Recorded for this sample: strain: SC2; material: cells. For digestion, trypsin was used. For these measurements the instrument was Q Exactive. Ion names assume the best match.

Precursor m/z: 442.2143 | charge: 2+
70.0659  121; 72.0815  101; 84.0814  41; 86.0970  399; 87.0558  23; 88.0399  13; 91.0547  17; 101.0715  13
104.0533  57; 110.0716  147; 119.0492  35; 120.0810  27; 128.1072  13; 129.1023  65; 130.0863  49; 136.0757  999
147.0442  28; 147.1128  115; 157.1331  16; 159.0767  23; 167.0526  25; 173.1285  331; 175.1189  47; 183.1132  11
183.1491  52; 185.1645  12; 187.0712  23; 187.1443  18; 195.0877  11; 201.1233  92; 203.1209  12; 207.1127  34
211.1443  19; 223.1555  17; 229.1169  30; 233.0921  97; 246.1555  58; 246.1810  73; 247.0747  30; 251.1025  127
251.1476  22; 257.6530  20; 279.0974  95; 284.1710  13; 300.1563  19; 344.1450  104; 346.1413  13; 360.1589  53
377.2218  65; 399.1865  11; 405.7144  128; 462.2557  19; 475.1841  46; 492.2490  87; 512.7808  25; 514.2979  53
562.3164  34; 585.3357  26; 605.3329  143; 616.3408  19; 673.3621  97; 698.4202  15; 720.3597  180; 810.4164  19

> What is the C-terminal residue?
Lysine, written K.

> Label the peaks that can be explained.
147.1128 is y1+ +K, 246.1810 is y2+ +V, 377.2218 is y3+ +M, 492.2490 is y4+ +D, 605.3329 is y5+ +I, 720.3597 is y6+ +D, 279.0974 is b2+ +YD, 129.1023 is y1-H2O+, 130.0863 is y1-NH3+, 251.1025 is a2+, 201.1233 is internal-DI-CO, 229.1169 is internal-DI, 247.0747 is internal-DM, 344.1450 is internal-DID, 346.1413 is internal-DMV, 360.1589 is internal-IDM, 475.1841 is internal-DIDM, 72.0815 is imm V, 84.0814 is imm K-NH3, 86.0970 is imm L/I, 88.0399 is imm D, 104.0533 is imm M, 136.0757 is imm Y

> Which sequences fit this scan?
YDIDMVK (secure)